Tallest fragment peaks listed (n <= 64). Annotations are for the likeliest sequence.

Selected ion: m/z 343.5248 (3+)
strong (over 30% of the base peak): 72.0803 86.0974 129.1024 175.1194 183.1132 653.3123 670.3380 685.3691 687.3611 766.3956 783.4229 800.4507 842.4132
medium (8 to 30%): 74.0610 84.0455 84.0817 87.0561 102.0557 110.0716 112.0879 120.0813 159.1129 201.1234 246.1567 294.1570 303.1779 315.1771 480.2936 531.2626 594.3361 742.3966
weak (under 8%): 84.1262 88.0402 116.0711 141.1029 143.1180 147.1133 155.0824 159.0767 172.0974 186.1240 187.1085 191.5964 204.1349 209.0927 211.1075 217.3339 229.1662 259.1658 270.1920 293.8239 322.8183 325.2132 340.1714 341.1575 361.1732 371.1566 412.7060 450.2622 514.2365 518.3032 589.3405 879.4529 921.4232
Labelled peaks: 72.0803: imm. V; 84.0455: imm. E-H2O; 86.0974: imm. L/I; 87.0561: imm. N; 102.0557: a1; 112.0879: imm. R-NH3; 175.1194: y1; 201.1234: a2; 211.1075: b2-H2O; 246.1567: y2; 270.1920: int IR; 303.1779: y3; 450.2622: y8^2; 480.2936: b4-H2O; 514.2365: y5-NH3; 531.2626: y5; 594.3361: b5-H2O; 670.3380: y6-NH3; 687.3611: y6; 800.4507: y7
Putative peptide: EVIRNNGAR [99%]
Mods: none
Chemical formula: C41H73N17O14
Calculated mass: 1027.5523 Da
Precursor mass error: +0.3 ppm
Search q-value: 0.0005
From protein: Bromodomain adjacent to zinc finger domain protein 1A (BAZ1A, Q9NRL2)
Protein's organism: Homo sapiens
Residues the ladder does not order: none

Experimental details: Sample species: Homo sapiens. Conditions of this sample: extract: MHC class I immunoprecipitated peptides. The experiment did not involve protease digestion of the sample. Data were collected on orbitrap.